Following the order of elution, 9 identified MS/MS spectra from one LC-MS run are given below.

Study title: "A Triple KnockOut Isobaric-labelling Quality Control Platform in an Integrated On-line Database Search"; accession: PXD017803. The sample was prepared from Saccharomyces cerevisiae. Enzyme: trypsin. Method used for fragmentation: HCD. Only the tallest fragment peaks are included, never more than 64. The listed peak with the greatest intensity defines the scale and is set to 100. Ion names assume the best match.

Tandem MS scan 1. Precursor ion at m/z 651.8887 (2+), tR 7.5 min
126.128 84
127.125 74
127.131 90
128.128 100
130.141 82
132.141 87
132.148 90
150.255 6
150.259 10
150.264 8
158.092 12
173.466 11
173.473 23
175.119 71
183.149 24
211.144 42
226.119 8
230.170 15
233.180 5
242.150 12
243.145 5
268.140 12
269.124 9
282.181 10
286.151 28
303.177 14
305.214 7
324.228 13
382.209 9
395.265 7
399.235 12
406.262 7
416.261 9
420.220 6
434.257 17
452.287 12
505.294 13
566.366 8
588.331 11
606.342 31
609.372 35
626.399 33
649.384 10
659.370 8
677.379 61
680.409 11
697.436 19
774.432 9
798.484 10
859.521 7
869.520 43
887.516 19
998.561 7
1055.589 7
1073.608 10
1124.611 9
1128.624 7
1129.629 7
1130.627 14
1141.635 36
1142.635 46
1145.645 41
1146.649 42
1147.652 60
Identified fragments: {"175.119": "y1 +R", "303.177": "y2 +Q", "416.261": "y3 +I", "626.399": "y5 +PL", "697.436": "y6 +A", "798.484": "y7 +T", "869.520": "y8 +A", "434.257": "b1 +(+304.21)-E", "505.294": "b2 +A", "606.342": "b3 +T", "677.379": "b4 +A", "774.432": "b5 +P", "887.516": "b6 +L", "158.092": "y1-NH3", "286.151": "y2-NH3", "399.235": "y3-NH3", "609.372": "y5-NH3", "680.409": "y6-NH3", "588.331": "b3-H2O", "659.370": "b4-H2O", "406.262": "a1", "649.384": "a4", "859.521": "a6", "282.181": "internal APL", "324.228": "internal PLI", "395.265": "internal APLI", "452.287": "internal PLIQ", "305.214": "tag ion"}
Best hit: (+304.21)-EATAPLIQR (99%)
Mass error: +1.4 ppm | Bonds covered: 8 of 8 | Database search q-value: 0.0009 | Organism: Saccharomyces cerevisiae

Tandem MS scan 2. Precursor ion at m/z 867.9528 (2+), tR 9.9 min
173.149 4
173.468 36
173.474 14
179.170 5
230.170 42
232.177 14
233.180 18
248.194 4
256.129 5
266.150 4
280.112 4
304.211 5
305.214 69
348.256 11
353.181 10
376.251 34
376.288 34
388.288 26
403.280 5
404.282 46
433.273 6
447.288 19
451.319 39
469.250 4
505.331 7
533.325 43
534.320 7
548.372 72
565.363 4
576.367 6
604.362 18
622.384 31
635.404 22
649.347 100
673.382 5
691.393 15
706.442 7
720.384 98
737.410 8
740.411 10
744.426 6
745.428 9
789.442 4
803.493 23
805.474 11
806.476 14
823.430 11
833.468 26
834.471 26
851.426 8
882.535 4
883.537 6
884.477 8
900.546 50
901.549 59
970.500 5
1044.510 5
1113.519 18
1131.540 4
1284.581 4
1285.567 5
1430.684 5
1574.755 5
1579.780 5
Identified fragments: {"451.319": "y1 +K(+304.21)", "565.363": "y2 +N", "622.384": "y3 +G", "737.410": "y4 +D", "884.477": "y5 +F", "1044.510": "y6 +C(+57.02)", "1131.540": "y7 +S", "404.282": "b1 +(+304.21)-V", "533.325": "b2 +E", "604.362": "b3 +A", "691.393": "b4 +S", "851.426": "b5 +C(+57.02)", "1113.519": "b7 +FD", "1284.581": "b9 +GN", "720.384": "y4-NH3", "673.382": "b4-H2O", "376.288": "a1", "505.331": "a2", "576.367": "a3", "823.430": "a5", "305.214": "tag ion", "534.320": "b2 isotope", "1285.567": "b9 isotope"}
Best hit: (+304.21)-VEASC(+57.02)FDGNK(+304.21) (99%)
Mass error: +2.5 ppm | Bonds covered: 9 of 9 | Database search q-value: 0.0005 | Organism: Saccharomyces cerevisiae

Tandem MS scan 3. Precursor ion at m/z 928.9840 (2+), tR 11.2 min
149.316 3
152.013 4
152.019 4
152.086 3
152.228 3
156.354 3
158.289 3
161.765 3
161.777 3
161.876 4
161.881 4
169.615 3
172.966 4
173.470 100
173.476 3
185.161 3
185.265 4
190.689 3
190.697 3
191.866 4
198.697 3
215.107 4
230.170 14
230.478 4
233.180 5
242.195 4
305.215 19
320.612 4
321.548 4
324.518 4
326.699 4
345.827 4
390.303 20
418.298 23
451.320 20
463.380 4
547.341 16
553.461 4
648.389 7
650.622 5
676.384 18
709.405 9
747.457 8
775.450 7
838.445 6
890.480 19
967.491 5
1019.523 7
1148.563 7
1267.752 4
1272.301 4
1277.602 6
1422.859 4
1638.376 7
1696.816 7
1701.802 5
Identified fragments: {"451.320": "y1 +K(+304.21)", "709.405": "y3 +EE", "838.445": "y4 +E", "967.491": "y5 +E", "418.298": "b1 +(+304.21)-L", "547.341": "b2 +E", "676.384": "b3 +E", "775.450": "b4 +V", "890.480": "b5 +D", "1019.523": "b6 +E", "1148.563": "b7 +E", "1277.602": "b8 +E", "390.303": "a1", "648.389": "a3", "747.457": "a4", "305.215": "tag ion"}
Best hit: (+304.21)-LEEVDEEEEK(+304.21) (99%)
Mass error: +1.2 ppm | Bonds covered: 9 of 9 | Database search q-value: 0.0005 | Organism: Saccharomyces cerevisiae

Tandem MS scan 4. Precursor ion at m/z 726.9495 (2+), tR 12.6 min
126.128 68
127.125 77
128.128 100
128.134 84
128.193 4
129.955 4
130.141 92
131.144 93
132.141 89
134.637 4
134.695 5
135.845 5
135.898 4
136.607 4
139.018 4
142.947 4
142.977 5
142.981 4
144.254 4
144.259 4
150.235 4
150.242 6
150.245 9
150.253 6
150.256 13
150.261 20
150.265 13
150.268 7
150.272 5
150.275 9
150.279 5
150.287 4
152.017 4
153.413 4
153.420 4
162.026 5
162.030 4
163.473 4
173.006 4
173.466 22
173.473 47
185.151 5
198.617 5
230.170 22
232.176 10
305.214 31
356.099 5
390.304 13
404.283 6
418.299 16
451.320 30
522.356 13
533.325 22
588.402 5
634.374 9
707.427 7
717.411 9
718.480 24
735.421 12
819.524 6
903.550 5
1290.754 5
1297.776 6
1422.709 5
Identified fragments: {"451.320": "y1 +K(+304.21)", "522.356": "y2 +A", "718.480": "y4 +PV", "819.524": "y5 +T", "418.299": "b1 +(+304.21)-L", "533.325": "b2 +D", "634.374": "b3 +T", "735.421": "b4 +T", "903.550": "y6-NH3", "717.411": "b4-H2O", "390.304": "a1", "707.427": "a4", "305.214": "tag ion"}
Best hit: (+304.21)-LDTTPVAK(+304.21) (90%)
Mass error: +2.4 ppm | Bonds covered: 6 of 7 | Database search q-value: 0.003 | Organism: Saccharomyces cerevisiae

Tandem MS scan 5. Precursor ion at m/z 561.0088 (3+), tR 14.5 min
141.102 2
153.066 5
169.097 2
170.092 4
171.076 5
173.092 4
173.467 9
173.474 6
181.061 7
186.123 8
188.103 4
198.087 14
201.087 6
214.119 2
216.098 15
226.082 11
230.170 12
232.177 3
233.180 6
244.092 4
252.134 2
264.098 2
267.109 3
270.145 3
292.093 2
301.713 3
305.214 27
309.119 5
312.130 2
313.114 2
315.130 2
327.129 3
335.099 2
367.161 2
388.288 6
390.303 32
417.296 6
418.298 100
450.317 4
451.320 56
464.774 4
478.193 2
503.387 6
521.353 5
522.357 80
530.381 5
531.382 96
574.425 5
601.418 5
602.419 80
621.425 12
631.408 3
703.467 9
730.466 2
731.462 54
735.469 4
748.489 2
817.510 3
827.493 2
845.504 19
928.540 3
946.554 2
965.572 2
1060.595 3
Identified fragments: {"451.320": "y1 +K(+304.21)", "522.357": "y2 +A", "621.425": "y3 +V", "735.469": "y4 +N", "418.298": "b1 +(+304.21)-I", "531.382": "b2 +I", "602.419": "b3 +A", "731.462": "b4 +E", "845.504": "b5 +N", "946.554": "b6 +T", "1060.595": "b7 +N", "827.493": "b5-H2O", "928.540": "b6-H2O", "390.303": "a1", "503.387": "a2", "574.425": "a3", "703.467": "a4", "817.510": "a5", "173.092": "internal AE-CO", "186.123": "internal NV-CO", "188.103": "internal NT-CO", "198.087": "internal NT-H2O", "201.087": "internal AE", "214.119": "internal NV", "216.098": "internal NT", "226.082": "internal EN-H2O", "244.092": "internal EN", "315.130": "internal AEN", "305.214": "tag ion"}
Best hit: (+304.21)-IIAENTNVAK(+304.21) (99%)
Mass error: +0.8 ppm | Bonds covered: 9 of 9 | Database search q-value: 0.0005 | Organism: Saccharomyces cerevisiae

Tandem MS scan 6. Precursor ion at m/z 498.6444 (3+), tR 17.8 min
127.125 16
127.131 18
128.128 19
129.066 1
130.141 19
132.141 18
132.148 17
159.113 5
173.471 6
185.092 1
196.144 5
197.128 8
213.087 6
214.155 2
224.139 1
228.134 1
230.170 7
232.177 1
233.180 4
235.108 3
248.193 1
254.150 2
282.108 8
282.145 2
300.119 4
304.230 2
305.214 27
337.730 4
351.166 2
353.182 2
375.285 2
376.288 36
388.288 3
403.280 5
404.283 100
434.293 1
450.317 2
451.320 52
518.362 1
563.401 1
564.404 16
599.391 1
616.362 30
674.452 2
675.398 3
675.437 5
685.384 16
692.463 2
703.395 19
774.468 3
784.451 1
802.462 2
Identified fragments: {"451.320": "y1 +K(+304.21)", "564.404": "y2 +L", "692.463": "y3 +Q", "404.283": "b1 +(+304.21)-V", "616.362": "b3 +PD", "703.395": "b4 +S", "802.462": "b5 +V", "434.293": "y1-NH3", "674.452": "y3-H2O", "675.437": "y3-NH3", "685.384": "b4-H2O", "784.451": "b5-H2O", "376.288": "a1", "675.398": "a4", "774.468": "a5", "185.092": "internal PD-CO", "213.087": "internal PD", "228.134": "internal VQ", "282.108": "internal PDS-H2O", "300.119": "internal PDS", "305.214": "tag ion"}
Best hit: (+304.21)-VPDSVQLK(+304.21) (99%)
Mass error: +2.6 ppm | Bonds covered: 6 of 7 | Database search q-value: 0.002 | Organism: Saccharomyces cerevisiae

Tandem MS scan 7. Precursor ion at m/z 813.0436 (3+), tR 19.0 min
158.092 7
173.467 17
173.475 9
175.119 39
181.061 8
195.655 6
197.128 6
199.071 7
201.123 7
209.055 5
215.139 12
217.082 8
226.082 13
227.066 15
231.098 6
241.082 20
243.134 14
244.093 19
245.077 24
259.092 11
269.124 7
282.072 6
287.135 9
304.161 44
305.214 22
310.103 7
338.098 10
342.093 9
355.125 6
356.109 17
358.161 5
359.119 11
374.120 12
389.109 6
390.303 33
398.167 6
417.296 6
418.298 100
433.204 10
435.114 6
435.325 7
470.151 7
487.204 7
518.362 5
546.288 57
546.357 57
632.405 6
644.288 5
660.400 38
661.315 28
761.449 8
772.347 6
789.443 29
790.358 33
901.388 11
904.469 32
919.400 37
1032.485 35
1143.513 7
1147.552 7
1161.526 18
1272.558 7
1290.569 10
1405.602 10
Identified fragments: {"175.119": "y1 +R", "304.161": "y2 +E", "433.204": "y3 +E", "546.288": "y4 +L", "661.315": "y5 +D", "790.358": "y6 +E", "919.400": "y7 +E", "1032.485": "y8 +L", "1161.526": "y9 +E", "1290.569": "y10 +E", "418.298": "b1 +(+304.21)-I", "546.357": "b2 +Q", "660.400": "b3 +N", "789.443": "b4 +E", "904.469": "b5 +D", "1147.552": "b7 +QD", "158.092": "y1-NH3", "287.135": "y2-NH3", "644.288": "y5-NH3", "772.347": "y6-H2O", "901.388": "y7-H2O", "1143.513": "y9-H2O", "1272.558": "y10-H2O", "390.303": "a1", "518.362": "a2", "632.405": "a3", "761.449": "a4", "215.139": "internal EL-CO", "217.082": "internal ED-CO", "226.082": "internal NE-H2O", "227.066": "internal ED-H2O", "231.098": "internal EE-CO", "241.082": "internal EE-H2O", "243.134": "internal EL", "244.093": "internal NE", "245.077": "internal ED", "259.092": "internal EE", "356.109": "internal DEE-H2O", "358.161": "internal EDL", "359.119": "internal NED", "374.120": "internal DEE", "487.204": "internal DEEL", "305.214": "tag ion"}
Best hit: (+304.21)-IQNEDQDEELEEDLEER (99%)
Mass error: +0.3 ppm | Bonds covered: 15 of 16 | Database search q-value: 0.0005 | Organism: Saccharomyces cerevisiae

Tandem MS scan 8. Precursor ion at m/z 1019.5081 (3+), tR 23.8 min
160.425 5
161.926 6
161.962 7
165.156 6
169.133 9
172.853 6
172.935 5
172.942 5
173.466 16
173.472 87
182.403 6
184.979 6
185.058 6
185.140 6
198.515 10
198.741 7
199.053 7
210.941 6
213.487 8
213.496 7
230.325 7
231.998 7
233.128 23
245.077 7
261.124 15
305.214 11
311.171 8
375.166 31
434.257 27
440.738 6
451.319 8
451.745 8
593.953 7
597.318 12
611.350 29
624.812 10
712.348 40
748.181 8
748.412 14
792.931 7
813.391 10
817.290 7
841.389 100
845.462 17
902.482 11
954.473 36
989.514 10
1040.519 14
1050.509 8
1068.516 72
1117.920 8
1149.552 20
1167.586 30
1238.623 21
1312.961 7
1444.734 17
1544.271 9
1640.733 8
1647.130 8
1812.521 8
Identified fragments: {"451.319": "y1 +K(+304.21)", "611.350": "y2 +C(+57.02)", "748.412": "y3 +H", "845.462": "y4 +P", "902.482": "y5 +G", "451.745": "y5^2+", "989.514": "y6 +S", "1149.552": "y7 +C(+57.02)", "624.812": "y8^2+ +V", "1444.734": "y10 +PV", "434.257": "b1 +(+304.21)-E", "597.318": "b2 +Y", "712.348": "b3 +D", "841.389": "b4 +E", "954.473": "b5 +L", "1068.516": "b6 +N", "1167.586": "b7 +V", "1238.623": "b8 +A", "1050.509": "b6-H2O", "813.391": "a4", "1040.519": "a6", "233.128": "internal PY-CO", "245.077": "internal DE", "261.124": "internal PY", "311.171": "internal NPV", "375.166": "internal PYN", "305.214": "tag ion"}
Best hit: (+304.21)-EYDELNVAPYNPVVC(+57.02)SGPHC(+57.02)K(+304.21) (99%)
Mass error: +1.0 ppm | Bonds covered: 17 of 20 | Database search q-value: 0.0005 | Organism: Saccharomyces cerevisiae

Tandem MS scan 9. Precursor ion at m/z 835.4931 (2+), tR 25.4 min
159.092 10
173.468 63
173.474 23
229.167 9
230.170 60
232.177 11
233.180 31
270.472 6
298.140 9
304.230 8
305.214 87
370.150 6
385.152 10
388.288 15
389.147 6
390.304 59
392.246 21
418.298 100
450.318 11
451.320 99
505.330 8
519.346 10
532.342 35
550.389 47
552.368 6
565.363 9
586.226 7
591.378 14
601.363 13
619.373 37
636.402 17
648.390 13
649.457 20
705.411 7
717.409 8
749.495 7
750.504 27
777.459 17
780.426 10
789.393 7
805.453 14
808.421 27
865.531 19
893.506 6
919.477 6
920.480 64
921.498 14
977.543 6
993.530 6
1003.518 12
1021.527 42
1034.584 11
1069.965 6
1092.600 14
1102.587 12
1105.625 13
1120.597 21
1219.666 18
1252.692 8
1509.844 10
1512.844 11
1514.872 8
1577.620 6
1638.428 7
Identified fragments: {"451.320": "y1 +K(+304.21)", "550.389": "y2 +V", "649.457": "y3 +V", "750.504": "y4 +T", "865.531": "y5 +D", "1252.692": "y8 +NSW", "418.298": "b1 +(+304.21)-L", "532.342": "b2 +N", "619.373": "b3 +S", "805.453": "b4 +W", "920.480": "b5 +D", "1021.527": "b6 +T", "1120.597": "b7 +V", "1219.666": "b8 +V", "1034.584": "y6-NH3", "601.363": "b3-H2O", "1003.518": "b6-H2O", "1102.587": "b7-H2O", "390.304": "a1", "591.378": "a3", "777.459": "a4", "993.530": "a6", "1092.600": "a7", "389.147": "internal SWD", "159.092": "imm. W", "305.214": "tag ion", "921.498": "b5 isotope"}
Best hit: (+304.21)-LNSWDTVVK(+304.21) (99%)
Mass error: +3.4 ppm | Bonds covered: 8 of 8 | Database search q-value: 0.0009